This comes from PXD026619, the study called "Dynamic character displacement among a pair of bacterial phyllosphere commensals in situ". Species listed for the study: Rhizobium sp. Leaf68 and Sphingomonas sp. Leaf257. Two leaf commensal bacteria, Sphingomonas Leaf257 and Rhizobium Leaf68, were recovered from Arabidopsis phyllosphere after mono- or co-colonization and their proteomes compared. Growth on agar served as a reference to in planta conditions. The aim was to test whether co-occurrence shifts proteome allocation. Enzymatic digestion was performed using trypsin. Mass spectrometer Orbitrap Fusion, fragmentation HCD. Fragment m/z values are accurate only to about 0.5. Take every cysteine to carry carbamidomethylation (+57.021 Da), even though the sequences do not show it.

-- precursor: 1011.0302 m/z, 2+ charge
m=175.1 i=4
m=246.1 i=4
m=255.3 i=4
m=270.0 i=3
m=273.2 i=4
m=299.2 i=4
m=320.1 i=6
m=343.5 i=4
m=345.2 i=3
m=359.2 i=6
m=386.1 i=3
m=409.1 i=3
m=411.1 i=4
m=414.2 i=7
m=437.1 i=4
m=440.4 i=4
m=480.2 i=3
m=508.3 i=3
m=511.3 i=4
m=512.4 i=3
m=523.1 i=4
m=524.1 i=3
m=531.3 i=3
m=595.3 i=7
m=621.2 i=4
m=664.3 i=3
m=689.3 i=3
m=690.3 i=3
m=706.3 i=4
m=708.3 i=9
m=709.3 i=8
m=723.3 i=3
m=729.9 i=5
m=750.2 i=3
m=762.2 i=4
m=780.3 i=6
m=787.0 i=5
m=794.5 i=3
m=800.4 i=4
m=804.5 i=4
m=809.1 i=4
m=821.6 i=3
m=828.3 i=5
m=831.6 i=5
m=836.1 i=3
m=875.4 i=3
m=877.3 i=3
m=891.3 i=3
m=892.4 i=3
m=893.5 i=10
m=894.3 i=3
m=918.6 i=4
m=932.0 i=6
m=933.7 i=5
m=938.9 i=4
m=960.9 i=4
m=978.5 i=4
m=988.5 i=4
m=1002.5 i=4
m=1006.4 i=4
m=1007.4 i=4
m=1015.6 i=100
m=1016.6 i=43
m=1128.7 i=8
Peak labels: 175.1: y1; 246.1: y2; 299.2: b3; 359.2: y3; 386.1: b4; 440.4: y4-H2O; 794.5: a7; 804.5: b7-H2O; 831.6: y9; 875.4: b8-H2O; 893.5: b8; 918.6: y10; 978.5: a9; 988.5: b9-H2O; 1006.4: b9; 1015.6: y11; 1016.6: y11 isotope; 1128.7: y12
Proposed sequence: IGQSCYLAIPSGAASSVIAR
Estimated confidence: very high
Alternatives: none
Chemical formula: C87H145N25O28S | Monoisotopic mass: 2020.0412 Da | Observed mass: 2020.046 Da | Residues whose order the peaks leave open: I1-Q3, C5-A8, G12-V17